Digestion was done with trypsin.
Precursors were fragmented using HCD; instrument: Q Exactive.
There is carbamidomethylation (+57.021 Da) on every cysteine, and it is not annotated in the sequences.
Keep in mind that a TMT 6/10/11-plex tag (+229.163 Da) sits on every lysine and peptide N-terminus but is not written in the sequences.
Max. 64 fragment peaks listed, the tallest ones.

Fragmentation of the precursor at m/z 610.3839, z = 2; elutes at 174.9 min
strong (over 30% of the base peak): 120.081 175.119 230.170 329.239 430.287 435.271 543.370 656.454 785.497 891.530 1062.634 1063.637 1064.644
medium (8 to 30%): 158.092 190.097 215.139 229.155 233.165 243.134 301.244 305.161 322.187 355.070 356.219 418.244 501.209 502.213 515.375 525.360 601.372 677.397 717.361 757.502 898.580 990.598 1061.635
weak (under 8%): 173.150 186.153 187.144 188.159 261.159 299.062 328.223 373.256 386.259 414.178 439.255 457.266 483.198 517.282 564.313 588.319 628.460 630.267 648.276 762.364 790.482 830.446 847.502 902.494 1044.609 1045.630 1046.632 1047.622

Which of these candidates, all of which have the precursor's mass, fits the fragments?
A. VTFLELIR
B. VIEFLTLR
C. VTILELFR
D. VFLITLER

Option: C; peptide: VTILELFR. Match counts for b and y ions: 6 for A, 4 for B, 13 for C and 4 for D.

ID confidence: 0.99
Marked peaks:
m/z 175.12: y(1)
m/z 322.19: y(2)
m/z 435.27: y(3)
m/z 564.31: y(4)
m/z 677.40: y(5)
m/z 790.48: y(6)
m/z 891.53: y(7)
m/z 329.24: b(1)
m/z 430.29: b(2)
m/z 543.37: b(3)
m/z 656.45: b(4)
m/z 785.50: b(5)
m/z 898.58: b(6)
m/z 158.09: y(1)-NH3
m/z 305.16: y(2)-NH3
m/z 418.24: y(3)-NH3
m/z 525.36: b(3)-H2O
m/z 301.24: a(1)
m/z 515.38: a(3)
m/z 628.46: a(4)
m/z 757.50: a(5)
m/z 187.14: int(TI-CO)
m/z 215.14: int(TI)
m/z 233.17: int(LF-CO)
m/z 243.13: int(LE)
m/z 261.16: int(LF)
m/z 328.22: int(TIL)
m/z 356.22: int(ILE)
m/z 457.27: int(TILE)
m/z 120.08: immonium F
m/z 230.17: intact tag